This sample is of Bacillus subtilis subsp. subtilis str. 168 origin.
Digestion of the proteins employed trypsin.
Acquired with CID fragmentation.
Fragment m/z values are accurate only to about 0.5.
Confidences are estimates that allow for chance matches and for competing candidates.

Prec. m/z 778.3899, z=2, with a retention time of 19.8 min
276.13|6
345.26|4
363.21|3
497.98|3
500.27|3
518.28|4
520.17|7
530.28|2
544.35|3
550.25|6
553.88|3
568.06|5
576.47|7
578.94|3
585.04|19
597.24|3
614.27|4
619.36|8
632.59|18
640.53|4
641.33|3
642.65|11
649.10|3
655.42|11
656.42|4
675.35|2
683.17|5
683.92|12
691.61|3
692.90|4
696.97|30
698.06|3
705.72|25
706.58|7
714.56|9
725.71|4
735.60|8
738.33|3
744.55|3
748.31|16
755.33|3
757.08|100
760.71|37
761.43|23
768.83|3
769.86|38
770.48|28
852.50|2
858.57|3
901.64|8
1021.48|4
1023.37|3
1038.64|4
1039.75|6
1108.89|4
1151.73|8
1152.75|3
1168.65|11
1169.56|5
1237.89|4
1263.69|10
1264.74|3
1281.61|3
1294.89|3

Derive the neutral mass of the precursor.
Evaluating 2 × (m/z − 1.00728) gives 1554.765 Da.

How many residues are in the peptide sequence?
12 residues.

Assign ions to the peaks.
276.13 [y2], 518.28 [y4], 1039.75 [y8], 1168.65 [y9], 585.04 [y9(2+)], 642.65 [y10(2+)], 901.64 [b7], 1038.64 [b8], 705.72 [b11(2+)], 755.33 [b6-NH3], 1263.69 [b10-NH3], 744.55 [a6], 655.42 [y5 or b5-H2O], 769.86 [precursor-H2O(2+)], 1169.56 [y9 isotope], 1264.74 [b10-NH3 isotope]

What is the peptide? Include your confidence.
{"[Carbamyl]-TKDERVEHLEEK": 0.85}